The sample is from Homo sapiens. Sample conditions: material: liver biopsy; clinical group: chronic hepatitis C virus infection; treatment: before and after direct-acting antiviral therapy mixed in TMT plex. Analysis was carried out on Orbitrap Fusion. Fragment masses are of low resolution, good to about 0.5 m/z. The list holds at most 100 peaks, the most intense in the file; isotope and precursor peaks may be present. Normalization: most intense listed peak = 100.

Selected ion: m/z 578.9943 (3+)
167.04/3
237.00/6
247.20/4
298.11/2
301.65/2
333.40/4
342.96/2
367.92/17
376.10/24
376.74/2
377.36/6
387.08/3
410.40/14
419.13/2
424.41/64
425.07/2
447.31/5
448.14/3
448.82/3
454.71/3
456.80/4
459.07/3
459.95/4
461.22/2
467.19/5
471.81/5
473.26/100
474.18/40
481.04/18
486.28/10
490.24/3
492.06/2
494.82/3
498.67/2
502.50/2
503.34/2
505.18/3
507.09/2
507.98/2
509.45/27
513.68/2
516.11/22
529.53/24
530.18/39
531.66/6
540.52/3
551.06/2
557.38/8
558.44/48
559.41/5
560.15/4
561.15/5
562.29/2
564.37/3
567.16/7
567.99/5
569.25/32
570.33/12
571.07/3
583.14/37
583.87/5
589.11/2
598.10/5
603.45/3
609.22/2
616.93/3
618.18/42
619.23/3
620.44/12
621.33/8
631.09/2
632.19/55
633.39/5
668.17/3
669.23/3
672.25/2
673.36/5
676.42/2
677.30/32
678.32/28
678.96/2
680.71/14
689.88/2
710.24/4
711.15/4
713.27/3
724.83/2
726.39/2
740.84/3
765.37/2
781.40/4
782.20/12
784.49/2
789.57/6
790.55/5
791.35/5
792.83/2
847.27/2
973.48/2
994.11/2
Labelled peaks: y1 +K(+229.16) = 376.10, y2 +P = 473.26, y3 +F = 620.44, y4 +G = 677.30, y8^2 = 564.37, b7^2 = 530.18, b8^2 +G = 558.44, b9^2 +F = 632.19, b10^2 +P = 680.71, b5-98^2 = 367.92, b6-98^2 = 424.41, b7-98^2 = 481.04, b8-98^2 = 509.45, b9-98^2 = 583.14, y2 13C = 474.18
Peptide: (+229.16)-LQHGS(+79.97)ILGFPK(+229.16) (confidence 0.99)
PTMs: a TMT 6/10/11-plex tag on the N-terminus, phosphorylation on S5 and a TMT 6/10/11-plex tag on K11; Elemental formula: C72[13C]8H130N17[15N]2O21P; Theoretical neutral mass: 1733.9635 Da; Share of listed intensity explained: 54%; Cleavages seen: 5 of 10; Observed mass: 1733.961 Da; Order taken from the database: L1-H3, G4-L7